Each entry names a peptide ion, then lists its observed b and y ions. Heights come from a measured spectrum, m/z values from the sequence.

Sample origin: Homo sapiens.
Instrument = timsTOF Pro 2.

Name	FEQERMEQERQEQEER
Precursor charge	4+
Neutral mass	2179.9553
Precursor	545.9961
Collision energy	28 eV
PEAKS
680.81   100.0 (y10++)
810.86   80.0 (b12++)
746.33   68.3 (y11++)
552.26   50.8 (y8++)
433.20   45.8 (y3)
304.16   45.0 (y2)
690.31   44.2 (y5)
874.89   44.2 (b13++)
616.29   43.3 (y9++)

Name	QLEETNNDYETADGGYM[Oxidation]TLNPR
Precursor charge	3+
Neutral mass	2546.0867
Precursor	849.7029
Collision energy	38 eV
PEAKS
605.78   100.0 (y11++)
272.17   90.5 (y2)
1236.50   88.8 (b10)
512.75   86.2 (y9++)
499.30   70.7 (y4)
600.35   69.8 (y5)
484.24   61.2 (y8++)
1024.49   59.5 (y9)
829.37   58.6 (b7)
1210.55   58.6 (y11)
1311.60   54.3 (y12)
455.73   50.9 (y7++)
656.30   50.0 (y12++)
715.33   46.6 (b6)
944.40   41.4 (b8)
967.47   41.4 (y8)
601.28   39.6 (b5)
747.38   37.1 (y6)
386.21   36.2 (y3)
1024.44   36.2 (y18++)
1107.46   30.2 (b9)
1440.64   28.4 (y13)
1408.59   23.3 (b12)
910.45   22.4 (y7)
1337.55   22.4 (b11)
1139.52   17.2 (y10)

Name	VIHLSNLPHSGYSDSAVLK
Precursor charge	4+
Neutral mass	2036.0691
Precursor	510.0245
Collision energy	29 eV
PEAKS
506.29   100.0 (b9++)
359.27   65.1 (y3)
777.46   61.2 (b7)
550.33   58.5 (b5)
664.38   52.6 (b6)
389.23   50.6 (b7++)
517.33   49.3 (y5)
760.88   46.0 (b14++)
350.22   44.1 (b3)
463.30   42.1 (b4)
719.39   41.5 (y7)
703.36   39.5 (b13++)
430.30   38.8 (y4)
939.48   24.3 (y9)
260.20   18.4 (y2)
804.39   14.5 (b15++)

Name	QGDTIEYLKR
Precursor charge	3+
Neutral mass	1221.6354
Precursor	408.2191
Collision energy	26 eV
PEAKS
579.36   100.0 (y4)
708.40   48.9 (y5)
402.16   41.5 (b4)
411.25   32.3 (y6++)
461.77   32.3 (y7++)
416.30   30.0 (y3)
821.49   24.0 (y6)
290.18   18.4 (y4++)
354.71   4.1 (y5++)

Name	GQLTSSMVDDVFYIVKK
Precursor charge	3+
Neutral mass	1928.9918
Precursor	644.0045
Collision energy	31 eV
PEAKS
650.42   100.0 (y5)
299.17   49.4 (b3)
506.30   47.4 (y8++)
722.38   46.6 (y12++)
678.87   46.2 (y11++)
872.96   37.4 (y15++)
399.25   33.7 (y6++)
816.42   32.9 (y14++)
487.25   32.1 (b5)
896.56   31.7 (y7)
797.49   30.1 (y6)
374.28   26.1 (y3)
563.81   25.7 (y9++)
1225.68   25.7 (y10)
1034.45   22.5 (b10)
487.36   18.1 (y4)
765.90   18.1 (y13++)
1126.61   17.7 (y9)
613.34   15.3 (y10++)
1356.72   14.5 (y11)
705.32   14.1 (b7)
574.28   12.9 (b6)
400.22   10.8 (b4)
1443.76   9.6 (y12)
1011.59   3.6 (y8)

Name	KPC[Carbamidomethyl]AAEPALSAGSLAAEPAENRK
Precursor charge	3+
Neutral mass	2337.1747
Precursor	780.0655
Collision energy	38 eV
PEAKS
714.39   100.0 (y6)
825.39   90.9 (b8)
657.30   83.6 (b6)
914.47   67.3 (y8)
985.51   65.5 (y9)
1025.51   64.6 (b10)
748.38   59.1 (b16++)
677.35   53.6 (b14++)
843.43   53.2 (y7)
938.48   53.2 (b9)
1098.59   50.0 (y10)
469.74   47.7 (b9++)
513.26   40.9 (b10++)
754.36   40.0 (b7)
377.68   39.6 (b7++)
712.86   38.6 (b15++)
1105.55   35.4 (y22++)
977.01   33.6 (y20++)
357.70   33.2 (y6++)
621.83   32.3 (y12++)
417.26   31.8 (y3)
620.80   31.8 (b13++)
528.26   31.4 (b5)
700.86   30.4 (y14++)
546.30   30.0 (y4)
1096.54   29.5 (b22++)
1057.02   28.6 (y21++)
386.19   26.8 (b3)
457.74   26.8 (y8++)
841.45   26.8 (y17++)
657.34   24.5 (y13++)
493.26   24.1 (y9++)
1240.60   23.2 (b13)
303.21   21.8 (y2)
1424.72   21.8 (b15)
617.34   21.4 (y5)
1400.71   21.4 (y14)
577.29   20.9 (b12++)
1096.55   19.5 (b11)
593.31   16.8 (y11++)
1242.64   16.4 (y12)
549.80   13.2 (y10++)
413.20   10.5 (b8++)
1153.57   10.5 (b12)
941.49   10.0 (y19++)
1185.62   4.1 (y11)

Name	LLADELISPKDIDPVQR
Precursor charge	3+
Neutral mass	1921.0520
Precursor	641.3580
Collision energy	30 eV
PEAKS
848.45   100.0 (y15++)
755.42   35.9 (y13++)
499.30   27.8 (y4)
690.90   27.0 (y12++)
970.53   27.0 (y8)
1154.62   23.7 (y10)
812.93   23.3 (y14++)
727.41   21.1 (y6)
904.99   20.7 (y16++)
303.18   18.9 (y2)
614.33   18.2 (y5)
1067.58   16.3 (y9)
655.37   15.9 (b6)
577.81   13.0 (y10++)
542.28   9.6 (b5)
1267.70   7.8 (y11)

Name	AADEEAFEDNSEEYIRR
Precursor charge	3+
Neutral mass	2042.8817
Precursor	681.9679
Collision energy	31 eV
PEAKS
829.38   100.0 (y13++)
729.34   84.4 (y11++)
764.85   71.6 (y12++)
516.19   60.7 (b5)
951.41   54.9 (y15++)
655.80   50.2 (y10++)
476.75   44.0 (y7++)
258.11   33.5 (b3)
591.28   31.9 (y9++)
986.93   24.9 (y16++)
736.41   23.7 (y5)
387.15   23.4 (b4)
533.77   20.2 (y8++)
734.30   18.7 (b7)
893.90   17.1 (y14++)

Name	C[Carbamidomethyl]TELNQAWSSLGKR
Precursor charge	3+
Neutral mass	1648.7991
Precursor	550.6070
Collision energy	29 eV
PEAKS
647.38   100.0 (y6)
560.35   33.8 (y5)
391.13   33.3 (b3)
573.80   32.1 (y10++)
833.46   26.0 (y7)
516.78   21.6 (y9++)
694.87   18.4 (y12++)
618.26   14.8 (b5)
904.50   14.5 (y8)
417.24   14.3 (y7++)
262.09   12.6 (b2)
324.20   11.9 (y6++)
817.35   11.7 (b7)
1146.60   11.4 (y10)
504.21   11.3 (b4)
630.35   9.3 (y11++)
360.24   9.1 (y3)
745.39   9.1 (y13++)
1032.56   7.2 (y9)
746.31   5.6 (b6)
303.21   3.5 (y2)
473.32   3.2 (y4)

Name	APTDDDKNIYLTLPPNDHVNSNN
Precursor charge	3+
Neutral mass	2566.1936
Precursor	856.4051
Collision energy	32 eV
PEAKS
674.33   100.0 (b12++)
1107.48   92.1 (y10)
554.24   85.9 (y10++)
485.73   62.4 (b9++)
623.80   39.3 (b11++)
610.79   38.4 (y11++)
730.87   38.4 (b13++)
334.14   36.8 (y3)
779.39   36.8 (b14++)
1010.98   31.4 (b18++)
942.45   27.7 (b17++)
1218.08   27.7 (b22++)
1133.51   24.4 (b10)
547.25   24.0 (y5)
857.36   24.0 (b8)
1321.61   22.3 (y12)
500.20   19.4 (b5)
1200.06   18.2 (y21++)
970.45   17.8 (b9)
799.33   16.9 (y7)
1161.06   15.3 (b21++)
1220.57   14.1 (y11)
684.31   13.2 (y6)
1117.54   12.8 (b20++)
1460.73   10.3 (b13)
615.23   9.9 (b6)
799.38   9.1 (y14++)
1246.59   7.8 (b11)
1010.43   3.7 (y9)
1347.64   3.7 (b12)

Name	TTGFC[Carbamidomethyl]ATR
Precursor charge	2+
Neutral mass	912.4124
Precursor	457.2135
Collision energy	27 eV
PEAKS
711.32   100.0 (y6)
654.30   98.9 (y5)
812.37   84.3 (y7)
507.23   60.7 (y4)
347.20   54.0 (y3)

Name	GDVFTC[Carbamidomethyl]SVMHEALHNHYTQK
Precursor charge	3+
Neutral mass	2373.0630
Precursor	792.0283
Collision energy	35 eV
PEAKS
1051.98   100.0 (y17++)
689.34   64.4 (y11++)
927.92   62.6 (y15++)
620.81   55.2 (y10++)
272.12   51.5 (b3)
376.22   49.7 (y3)
539.28   42.9 (y4)
978.45   42.9 (y16++)
1114.49   42.9 (b19++)
847.91   41.7 (y14++)
419.19   39.9 (b4)
676.34   39.3 (y5)
754.86   39.3 (y12++)
849.87   39.3 (b15++)
999.93   38.6 (b17++)
680.27   37.4 (b6)
927.44   37.4 (y7)
632.26   35.0 (b11++)
1508.71   35.0 (y12)
790.38   33.1 (y6)
1240.61   31.3 (y10)
1101.51   30.1 (y18++)
792.85   28.2 (b14++)
1040.53   27.0 (y8)
520.24   25.1 (b5)
1111.56   23.9 (y9)
1377.67   23.9 (y11)
1263.51   20.9 (b11)
1334.55   16.0 (b12)
804.39   5.5 (y13++)

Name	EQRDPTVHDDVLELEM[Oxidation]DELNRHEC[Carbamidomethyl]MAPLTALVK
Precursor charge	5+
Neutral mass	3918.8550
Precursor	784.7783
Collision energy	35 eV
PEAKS
539.75   100.0 (b9++)
1193.52   93.2 (b10)
646.80   90.3 (b11++)
812.52   75.7 (y8)
824.40   70.8 (b14++)
826.41   68.9 (b7)
876.97   66.0 (y15++)
767.86   60.2 (b13++)
1084.48   60.2 (b18++)
727.34   55.3 (b6)
999.00   53.4 (y17++)
1137.04   47.6 (y19++)
529.24   46.6 (b4)
430.30   45.6 (y4)
741.49   42.7 (y7)
531.35   31.1 (y5)